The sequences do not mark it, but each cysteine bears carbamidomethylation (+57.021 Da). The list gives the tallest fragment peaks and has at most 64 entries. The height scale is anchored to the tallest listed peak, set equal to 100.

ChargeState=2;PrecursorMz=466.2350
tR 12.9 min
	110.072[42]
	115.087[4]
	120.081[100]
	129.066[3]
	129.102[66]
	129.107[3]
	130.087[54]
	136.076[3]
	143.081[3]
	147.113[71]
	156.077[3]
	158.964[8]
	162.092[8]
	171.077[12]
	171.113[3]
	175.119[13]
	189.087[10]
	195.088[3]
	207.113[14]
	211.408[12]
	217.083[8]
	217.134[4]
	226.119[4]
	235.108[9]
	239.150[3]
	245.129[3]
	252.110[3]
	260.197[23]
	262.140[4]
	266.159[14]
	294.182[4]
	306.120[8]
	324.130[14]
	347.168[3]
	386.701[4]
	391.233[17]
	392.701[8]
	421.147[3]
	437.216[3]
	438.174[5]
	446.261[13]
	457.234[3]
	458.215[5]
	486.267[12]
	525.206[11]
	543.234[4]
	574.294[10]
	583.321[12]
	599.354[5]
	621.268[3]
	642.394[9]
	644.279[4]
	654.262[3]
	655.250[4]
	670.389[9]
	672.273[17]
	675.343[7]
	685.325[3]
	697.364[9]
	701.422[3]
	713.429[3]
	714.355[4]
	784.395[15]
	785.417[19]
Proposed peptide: FSNHGEIK, 99%
Monoisotopic mass: 930.4559 Da
Mass error: -0.5 ppm
Intensity explained: 66%
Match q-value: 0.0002
From protein: Lupus La protein (SSB, P05455)
Taxon: Homo sapiens
Precursor neutral mass: 930.455 Da
Cleavage: one end was not made by the enzyme
Order not fixed by the main ion series: none
Ions assigned: y1 +K at 147.11 | y2 +I at 260.20 | y4 +GE at 446.26 | y5 +H at 583.32 | y6 +N at 697.36 | y7 +S at 784.40 | y7++ at 392.70 | b2 +FS at 235.11 | b5 +NHG at 543.23 | b6 +E at 672.27 | y1-H2O at 129.10 | y1-NH3 at 130.09 | b6-H2O at 654.26 | b6-NH3 at 655.25 | a2 at 207.11 | a6 at 644.28 | parent-H2O++ at 457.23 | int. HG at 195.09 | int. NH at 252.11 | int. HGE-H2O at 306.12 | int. HGE at 324.13 | int. HGEI at 437.22 | int. NHGE at 438.17 | imm(H) at 110.07 | imm(F) at 120.08

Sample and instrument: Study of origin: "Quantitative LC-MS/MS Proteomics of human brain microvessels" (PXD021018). The origin of the sample is Homo sapiens. Conditions of this sample: material: brain microvessels; extract: tryptic peptides (FASP). Protease: trypsin. The mass spectrometer used was Q Exactive HF, with HCD as the fragmentation method.